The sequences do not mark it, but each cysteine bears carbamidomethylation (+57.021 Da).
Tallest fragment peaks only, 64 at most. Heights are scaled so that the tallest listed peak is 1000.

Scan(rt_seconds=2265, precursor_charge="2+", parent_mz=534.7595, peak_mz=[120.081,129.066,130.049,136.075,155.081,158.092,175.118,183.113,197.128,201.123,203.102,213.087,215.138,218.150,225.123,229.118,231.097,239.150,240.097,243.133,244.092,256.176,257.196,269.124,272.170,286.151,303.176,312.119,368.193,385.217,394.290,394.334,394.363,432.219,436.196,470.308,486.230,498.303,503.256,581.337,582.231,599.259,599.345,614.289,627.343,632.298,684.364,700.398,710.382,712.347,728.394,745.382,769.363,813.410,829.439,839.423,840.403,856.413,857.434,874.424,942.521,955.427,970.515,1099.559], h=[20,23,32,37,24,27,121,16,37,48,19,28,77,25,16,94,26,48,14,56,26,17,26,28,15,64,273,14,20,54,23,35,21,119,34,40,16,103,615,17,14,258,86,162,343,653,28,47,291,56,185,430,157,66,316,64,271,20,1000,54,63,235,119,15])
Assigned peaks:
* 175.118 = y1
* 436.196 = y3
* 599.259 = y4
* 712.347 = y5
* 769.363 = y6
* 840.403 = y7
* 955.427 = y8
* 229.118 = b2
* 158.092 = y1-NH3
* 582.231 = y4-NH3
* 201.123 = a2
* 136.075 = immonium Y
Peptide matches:
1. IDAGIYTCR | 99%
Chemical formula: C45H73N13O15S; Precursor error: -2.4 ppm
Another precursor seems to contribute: VRELETELEAEQR, 3+, precursor 534.61. Ions: b2 256.176, y2 303.176, b3 385.217, y3 432.219, b4 498.303, y4 503.256, b5 627.343, y5 632.298, b6 728.394, y6 745.382, b7 857.434, y7 874.424, b8 970.515, b9 1099.559

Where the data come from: Material from Schistosoma mansoni was analysed. Reanalysis of shotgun proteomics data from dissected esophageal fragments of adult Schistosoma mansoni worms, aimed at characterising esophageal gland proteins (such as MEG proteins) as potential vaccine antigens. The original design compared esophageal fragments with the posterior male body as a reference proteome. The sample: material: esophageal fragment of adult worm; time: adult, 45 days after mouse infection. Digest: trypsin. Instrument | Q Exactive HF.